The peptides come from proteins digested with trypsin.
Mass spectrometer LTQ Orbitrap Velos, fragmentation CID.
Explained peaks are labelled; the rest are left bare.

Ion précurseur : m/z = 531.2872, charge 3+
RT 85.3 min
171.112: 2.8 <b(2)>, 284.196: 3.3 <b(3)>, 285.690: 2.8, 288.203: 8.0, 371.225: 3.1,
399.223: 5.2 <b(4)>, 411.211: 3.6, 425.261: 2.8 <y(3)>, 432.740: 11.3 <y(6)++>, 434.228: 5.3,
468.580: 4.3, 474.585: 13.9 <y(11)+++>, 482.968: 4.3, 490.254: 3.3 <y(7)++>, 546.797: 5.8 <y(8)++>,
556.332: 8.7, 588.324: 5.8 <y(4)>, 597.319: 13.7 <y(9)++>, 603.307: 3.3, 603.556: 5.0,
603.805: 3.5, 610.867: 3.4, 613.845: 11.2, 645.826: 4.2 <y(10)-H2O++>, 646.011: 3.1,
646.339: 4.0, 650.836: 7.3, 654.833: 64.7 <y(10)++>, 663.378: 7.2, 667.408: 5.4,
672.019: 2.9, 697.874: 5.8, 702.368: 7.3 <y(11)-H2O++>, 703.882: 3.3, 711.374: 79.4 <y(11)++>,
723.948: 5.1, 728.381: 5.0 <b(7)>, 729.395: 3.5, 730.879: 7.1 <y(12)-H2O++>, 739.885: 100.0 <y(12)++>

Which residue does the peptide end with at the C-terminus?
Arginine, symbol R.

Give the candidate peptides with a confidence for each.
LGIDTIDLYYLHR (98%)